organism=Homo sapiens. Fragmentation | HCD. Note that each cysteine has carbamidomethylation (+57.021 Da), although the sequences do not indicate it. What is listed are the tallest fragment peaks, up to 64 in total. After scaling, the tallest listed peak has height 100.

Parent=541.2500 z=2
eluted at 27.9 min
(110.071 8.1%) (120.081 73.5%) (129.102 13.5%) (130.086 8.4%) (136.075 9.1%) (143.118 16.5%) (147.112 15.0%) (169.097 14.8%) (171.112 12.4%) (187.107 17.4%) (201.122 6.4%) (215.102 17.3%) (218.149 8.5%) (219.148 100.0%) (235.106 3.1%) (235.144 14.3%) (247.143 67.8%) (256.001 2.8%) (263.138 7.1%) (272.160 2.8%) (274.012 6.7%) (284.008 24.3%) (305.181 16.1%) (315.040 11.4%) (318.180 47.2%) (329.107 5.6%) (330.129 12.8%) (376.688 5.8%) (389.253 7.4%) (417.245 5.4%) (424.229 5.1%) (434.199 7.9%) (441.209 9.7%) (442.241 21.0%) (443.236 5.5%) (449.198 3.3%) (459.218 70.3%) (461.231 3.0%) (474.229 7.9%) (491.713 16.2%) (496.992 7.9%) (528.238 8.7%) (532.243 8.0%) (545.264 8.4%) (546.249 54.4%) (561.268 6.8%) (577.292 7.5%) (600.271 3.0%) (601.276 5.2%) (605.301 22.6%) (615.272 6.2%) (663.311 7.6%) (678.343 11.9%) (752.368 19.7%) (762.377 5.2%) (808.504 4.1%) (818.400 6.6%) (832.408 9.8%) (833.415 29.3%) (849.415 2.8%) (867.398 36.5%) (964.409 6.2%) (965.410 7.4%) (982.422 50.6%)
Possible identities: {"VDDFYHGTK": 0.99}
Monoisotopic mass: 1080.4876 Da
Protein's organism: Homo sapiens
Order taken from the database: G7-T8
Peak labels: 120.081 -> imm. F, 982.422 -> y8, 867.398 -> y7, 605.301 -> y5, 442.241 -> y4, 752.368 -> y6, 187.107 -> a2, 215.102 -> b2, 491.713 -> y8++, 305.181 -> y3, 147.112 -> y1, 129.102 -> y1-H2O, 330.129 -> b3, 136.075 -> imm. Y, 130.086 -> y1-NH3, 110.071 -> imm. H, 532.243 -> parent-H2O++, 434.199 -> y7++, 965.410 -> y8-H2O isotope, 964.409 -> y8-H2O, 376.688 -> y6++, 424.229 -> y4-H2O